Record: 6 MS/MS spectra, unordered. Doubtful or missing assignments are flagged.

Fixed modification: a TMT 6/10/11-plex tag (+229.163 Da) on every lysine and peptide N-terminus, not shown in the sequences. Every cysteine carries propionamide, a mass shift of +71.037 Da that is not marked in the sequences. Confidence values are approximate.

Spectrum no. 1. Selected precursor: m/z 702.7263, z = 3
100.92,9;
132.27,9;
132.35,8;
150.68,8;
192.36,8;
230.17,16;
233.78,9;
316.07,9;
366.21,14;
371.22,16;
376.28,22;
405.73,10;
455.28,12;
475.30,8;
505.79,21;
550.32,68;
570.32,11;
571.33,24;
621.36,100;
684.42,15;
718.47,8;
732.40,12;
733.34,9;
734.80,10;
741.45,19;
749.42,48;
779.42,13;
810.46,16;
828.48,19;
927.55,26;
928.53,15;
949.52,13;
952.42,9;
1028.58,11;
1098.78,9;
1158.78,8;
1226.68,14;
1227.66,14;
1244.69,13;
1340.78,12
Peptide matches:
1. VNQIGSVTESLQACK - 65%
2. VNQIGSVTESIQACK - 30%
These differ only by I and L, which have the same mass.
Neutral mass: 2105.157 Da
Fragment ions, taking the likeliest candidate: y3 = 621.36, y2 = 550.32, y4 = 749.42, b7 = 927.55, b3 = 571.33, y1 = 376.28, b5 = 741.45, b6 = 828.48, tag ion = 230.17, b6-H2O = 810.46, b4 = 684.42, b10-H2O = 1226.68, b10-NH3 = 1227.66, y6 = 949.52, y4-NH3 = 732.40, b8 = 1028.58

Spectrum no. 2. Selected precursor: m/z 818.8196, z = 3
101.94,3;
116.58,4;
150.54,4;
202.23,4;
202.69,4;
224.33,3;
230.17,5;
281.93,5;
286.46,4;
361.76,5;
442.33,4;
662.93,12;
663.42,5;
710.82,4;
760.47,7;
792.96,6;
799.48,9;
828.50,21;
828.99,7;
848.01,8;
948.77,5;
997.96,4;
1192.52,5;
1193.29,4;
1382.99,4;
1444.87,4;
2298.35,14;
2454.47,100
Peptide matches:
1. LVIEDAPKPCVPVGMK - 90%
Elemental formula: C103[13C]12H195N22[15N]3O28S2 | Error: +0.5 ppm | Neutral mass: 2453.437 Da | Residues whose order the peaks leave open: L1-V2, I3-D5, A6-K8, P9-V11, V13-K16
Fragment ions: precursor = 2454.47, y11^2 = 828.50, b8^2 = 662.93, b5 = 799.48, b11^2 = 848.01, y5 = 760.47, y4 = 663.42, tag ion = 230.17, b2 = 442.33

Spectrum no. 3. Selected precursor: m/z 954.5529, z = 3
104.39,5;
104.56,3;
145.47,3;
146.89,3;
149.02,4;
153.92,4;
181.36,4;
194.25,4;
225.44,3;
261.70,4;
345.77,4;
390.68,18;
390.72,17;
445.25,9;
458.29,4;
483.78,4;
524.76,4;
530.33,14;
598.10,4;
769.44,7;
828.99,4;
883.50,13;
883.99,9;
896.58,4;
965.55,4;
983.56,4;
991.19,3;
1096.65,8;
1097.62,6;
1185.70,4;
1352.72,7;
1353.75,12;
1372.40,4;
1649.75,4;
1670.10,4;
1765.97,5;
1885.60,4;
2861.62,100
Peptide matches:
1. TNPLNITLPFSFIDYYKK - 90%
Elemental formula: C129[13C]12H216N25[15N]3O34 | Error: +0.7 ppm | Neutral mass: 2860.637 Da | Residues whose order the peaks leave open: T1-N2, P3-N5, I6-T7, P9-D14, Y15-K18
Fragment ions: precursor = 2861.62, y4^2 = 530.33, y10^2 = 883.50, b2 = 445.25, b8 = 1096.65, b5 = 769.44, y10 = 1765.97, b7 = 983.56, b7-H2O = 965.55

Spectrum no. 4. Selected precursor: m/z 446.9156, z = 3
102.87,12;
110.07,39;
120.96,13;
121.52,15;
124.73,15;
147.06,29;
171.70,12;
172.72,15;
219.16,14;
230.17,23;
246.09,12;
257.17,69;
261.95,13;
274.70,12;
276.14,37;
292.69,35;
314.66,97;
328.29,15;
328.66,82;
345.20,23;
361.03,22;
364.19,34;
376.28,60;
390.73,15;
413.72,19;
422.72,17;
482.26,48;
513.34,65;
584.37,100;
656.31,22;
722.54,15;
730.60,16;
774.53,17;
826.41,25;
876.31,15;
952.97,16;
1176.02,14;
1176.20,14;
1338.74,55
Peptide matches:
1. DHCVAHK - 95%
Elemental formula: C52[13C]8H97N15[15N]2O15S | Error: -2.2 ppm | Neutral mass: 1337.725 Da | Residues whose order the peaks leave open: D1-H2
Fragment ions: y3 = 584.37, b3^2 = 328.66, y2^2 = 257.17, y2 = 513.34, y1 = 376.28, precursor = 1338.74, b2 = 482.26, H immonium = 110.07, y3^2 = 292.69, b5 = 826.41, tag ion = 230.17, b3 = 656.31

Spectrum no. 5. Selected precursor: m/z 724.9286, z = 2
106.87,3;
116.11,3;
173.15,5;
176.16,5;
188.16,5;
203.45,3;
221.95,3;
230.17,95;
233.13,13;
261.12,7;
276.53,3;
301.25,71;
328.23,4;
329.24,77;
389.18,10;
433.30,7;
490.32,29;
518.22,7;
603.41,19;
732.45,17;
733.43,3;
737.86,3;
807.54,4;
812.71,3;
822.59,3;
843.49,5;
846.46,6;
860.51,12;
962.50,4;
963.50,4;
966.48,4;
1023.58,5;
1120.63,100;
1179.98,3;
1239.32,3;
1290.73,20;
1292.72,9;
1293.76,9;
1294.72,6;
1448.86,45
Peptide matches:
1. VPYQELGGK - 99%
Elemental formula: C61[13C]8H111N13[15N]2O18 | Error: -1.0 ppm | Neutral mass: 1447.843 Da | Residues whose order the peaks leave open: G8-K9
Fragment ions: y8 = 1120.63, tag ion = 230.17, b1 = 329.24, a1 = 301.25, precursor = 1448.86, y3 = 490.32, y4 = 603.41, y5 = 732.45, internal PY-CO = 233.13, y6 = 860.51, internal PYQ = 389.18, y2 = 433.30, internal PY = 261.12, b5 = 846.46, y7 = 1023.58, y6-NH3 = 843.49

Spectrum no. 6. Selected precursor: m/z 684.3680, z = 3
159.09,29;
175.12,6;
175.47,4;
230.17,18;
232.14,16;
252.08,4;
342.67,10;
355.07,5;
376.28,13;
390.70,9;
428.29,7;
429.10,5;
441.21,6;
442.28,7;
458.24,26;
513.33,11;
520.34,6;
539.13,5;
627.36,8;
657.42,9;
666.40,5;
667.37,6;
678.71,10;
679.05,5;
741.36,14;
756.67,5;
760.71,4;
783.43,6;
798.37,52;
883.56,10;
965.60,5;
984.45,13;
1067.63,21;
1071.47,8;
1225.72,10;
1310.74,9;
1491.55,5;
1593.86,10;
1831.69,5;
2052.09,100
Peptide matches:
1. RPLLSSPSWGGPEPEGR - 99%
Elemental formula: C88[13C]4H144N25[15N]O27 | Error: +1.1 ppm | Neutral mass: 2050.082 Da | Residues whose order the peaks leave open: R1-S6, P12-E13, P14-E15
Fragment ions: y8 = 798.37, W immonium = 159.09, y4 = 458.24, b8 = 1067.63, tag ion = 230.17, y2 = 232.14, y7 = 741.36, y9 = 984.45, b13 = 1593.86, y6^2 = 342.67, b6 = 883.56, b10 = 1310.74, b9^2 = 627.36, y10 = 1071.47, b6^2 = 442.28, y4-NH3 = 441.21, y1 = 175.12

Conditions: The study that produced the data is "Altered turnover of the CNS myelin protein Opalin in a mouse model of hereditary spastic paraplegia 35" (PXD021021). Species: Mus musculus. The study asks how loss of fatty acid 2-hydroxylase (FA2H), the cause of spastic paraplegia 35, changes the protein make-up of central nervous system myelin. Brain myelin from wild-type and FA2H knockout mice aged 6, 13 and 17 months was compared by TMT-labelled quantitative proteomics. The sample was digested using trypsin. Which instrument? LTQ Orbitrap Velos. Processing: isotope clusters collapsed and converted to charge 1; other peaks left as measured.